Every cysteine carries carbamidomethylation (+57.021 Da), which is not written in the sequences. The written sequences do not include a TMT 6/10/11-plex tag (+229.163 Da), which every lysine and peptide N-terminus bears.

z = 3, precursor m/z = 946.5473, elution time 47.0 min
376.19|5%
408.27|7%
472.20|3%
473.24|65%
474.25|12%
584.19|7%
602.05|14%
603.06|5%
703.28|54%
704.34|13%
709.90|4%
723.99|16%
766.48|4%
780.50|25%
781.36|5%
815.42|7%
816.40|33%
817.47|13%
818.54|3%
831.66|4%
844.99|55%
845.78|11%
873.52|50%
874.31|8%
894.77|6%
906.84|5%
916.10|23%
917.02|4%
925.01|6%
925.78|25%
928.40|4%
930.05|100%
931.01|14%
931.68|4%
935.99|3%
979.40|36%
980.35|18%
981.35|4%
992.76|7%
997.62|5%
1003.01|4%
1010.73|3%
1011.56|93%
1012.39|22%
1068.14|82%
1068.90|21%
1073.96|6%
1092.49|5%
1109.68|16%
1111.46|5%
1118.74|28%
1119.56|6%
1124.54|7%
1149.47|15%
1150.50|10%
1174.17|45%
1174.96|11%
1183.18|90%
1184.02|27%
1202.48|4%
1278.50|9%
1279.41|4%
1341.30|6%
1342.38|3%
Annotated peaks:
y1 +K: 376.19
y2 +P: 473.24
y4 +TE: 703.28
y5 +I: 816.40
y6 +Y: 979.40
y7 +L: 1092.49
y8 +G: 1149.47
y9 +E: 1278.50
b3 +LKD: 815.42
b3++: 408.27
b4 +L: 928.40
b6 +NC: 1202.48
b8++ +PF: 723.99
b9++ +L: 780.50
b10++ +E: 844.99
b11++ +G: 873.52
b12++ +L: 930.05
b13++ +Y: 1011.56
b14++ +I: 1068.14
b15++ +T: 1118.74
b16++ +E: 1183.18
y3-H2O: 584.19
b15-H2O++: 1109.68
b16-H2O++: 1174.17
b6++ or y3: 602.05
y2 isotope: 474.25
y4 isotope: 704.34
y5 isotope: 817.47
y6 isotope: 980.35
y8 isotope: 1150.50
y9 isotope: 1279.41
First choice: LKDLNCPFLEGLYITEPK
Certainty: confident
Also possible: n/a
Chemical formula: C123[13C]12H216N25[15N]3O35S | Calculated monoisotopic mass: 2836.6017 Da | Error: +6.5 ppm | From protein: HAUS augmin-like complex subunit 7 (HAUS7, Q99871) | Species: Homo sapiens

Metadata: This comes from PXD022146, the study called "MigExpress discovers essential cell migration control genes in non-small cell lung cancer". The sample material stems from Homo sapiens. Sample details: material: cultured cells (cell lysate); medium: RPMI with 10% FBS. Protein cleavage by trypsin. Spectra from Orbitrap Fusion Lumos, fragmentation method CID. Fragments were measured at unit resolution, so match them within 0.5 m/z.